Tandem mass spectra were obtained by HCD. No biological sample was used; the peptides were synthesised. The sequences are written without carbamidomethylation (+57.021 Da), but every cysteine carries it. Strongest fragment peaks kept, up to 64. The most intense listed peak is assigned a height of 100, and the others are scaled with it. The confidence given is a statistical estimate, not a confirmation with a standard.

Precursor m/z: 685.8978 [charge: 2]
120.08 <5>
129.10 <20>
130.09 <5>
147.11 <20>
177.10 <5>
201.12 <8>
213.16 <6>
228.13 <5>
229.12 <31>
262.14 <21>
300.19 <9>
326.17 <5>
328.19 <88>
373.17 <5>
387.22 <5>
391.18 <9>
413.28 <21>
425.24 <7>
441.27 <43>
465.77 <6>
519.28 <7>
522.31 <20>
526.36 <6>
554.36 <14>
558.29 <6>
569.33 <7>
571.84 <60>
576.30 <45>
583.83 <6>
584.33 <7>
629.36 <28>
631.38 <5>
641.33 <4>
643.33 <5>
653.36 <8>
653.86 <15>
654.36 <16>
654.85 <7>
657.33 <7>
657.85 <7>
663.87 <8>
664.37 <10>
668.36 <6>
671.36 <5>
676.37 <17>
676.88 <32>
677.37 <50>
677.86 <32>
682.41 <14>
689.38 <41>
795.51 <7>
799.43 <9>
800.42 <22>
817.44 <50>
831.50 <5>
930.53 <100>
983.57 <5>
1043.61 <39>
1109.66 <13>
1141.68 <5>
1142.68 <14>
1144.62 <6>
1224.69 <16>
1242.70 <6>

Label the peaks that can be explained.
129.10 -> y1-18, 130.09 -> y1-17, 147.11 -> y1, 201.12 -> a2, 213.16 -> VI internal, 229.12 -> b2, 262.14 -> y2, 300.19 -> a3, 328.19 -> b3, 373.17 -> y3-18, 391.18 -> y3, 413.28 -> a4, 441.27 -> b4, 465.77 -> y8^2, 519.28 -> y4, 522.31 -> y9^2, 526.36 -> a5, 554.36 -> b5, 558.29 -> y5-18, 571.84 -> y10^2, 576.30 -> y5, 629.36 -> y11^2, 682.41 -> b6, 689.38 -> y6, 799.43 -> y7-18, 800.42 -> y7-17, 817.44 -> y7, 930.53 -> y8, 1043.61 -> y9, 1109.66 -> b10, 1142.68 -> y10, 1224.69 -> b11

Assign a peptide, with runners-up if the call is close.
LDVILQLGKEDK - 99%